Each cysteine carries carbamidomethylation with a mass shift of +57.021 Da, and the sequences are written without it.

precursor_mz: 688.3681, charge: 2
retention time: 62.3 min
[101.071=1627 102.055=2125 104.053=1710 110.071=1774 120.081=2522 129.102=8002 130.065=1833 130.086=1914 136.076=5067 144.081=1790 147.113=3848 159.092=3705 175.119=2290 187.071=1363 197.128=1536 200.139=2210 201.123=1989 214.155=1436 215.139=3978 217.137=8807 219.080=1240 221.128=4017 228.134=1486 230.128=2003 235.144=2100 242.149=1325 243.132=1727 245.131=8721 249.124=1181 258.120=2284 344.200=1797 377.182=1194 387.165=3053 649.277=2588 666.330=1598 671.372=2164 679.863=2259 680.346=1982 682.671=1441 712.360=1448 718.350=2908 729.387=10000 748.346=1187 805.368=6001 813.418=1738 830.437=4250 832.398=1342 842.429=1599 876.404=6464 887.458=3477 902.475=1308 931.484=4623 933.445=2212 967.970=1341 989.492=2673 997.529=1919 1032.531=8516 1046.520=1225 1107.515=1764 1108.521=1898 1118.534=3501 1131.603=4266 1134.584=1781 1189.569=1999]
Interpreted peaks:
ion	m/z
imm. E	102.06
imm. M	104.05
y1	175.12
a2	217.14
b2	245.13
b3	344.20
y7-NH3	712.36
y7	729.39
y8-NH3	813.42
y8	830.44
y9	931.48
y10	1032.53
y11	1131.60
Best match: MLVTTTPTIEGGR
Chance of being right: 0.99
Modifications: none | Monoisotopic mass: 1374.7177 Da | Error: +2.9 ppm | Share of listed intensity explained: 33% | Bond coverage: 6 of 12 | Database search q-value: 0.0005 | Stretches of unproven order: M1-L2, P7-G12
Probable second peptide in the scan: SMIITNPPYGER (2+), giving b2 219.08, y6 718.35, y7 832.40, y8 933.45, y9 1046.52

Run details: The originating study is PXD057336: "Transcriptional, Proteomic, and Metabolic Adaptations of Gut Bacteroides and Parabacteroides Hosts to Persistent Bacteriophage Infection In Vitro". The digesting enzyme was trypsin. The instrument in this experiment was Orbitrap Exploris 480; ions were fragmented by HCD.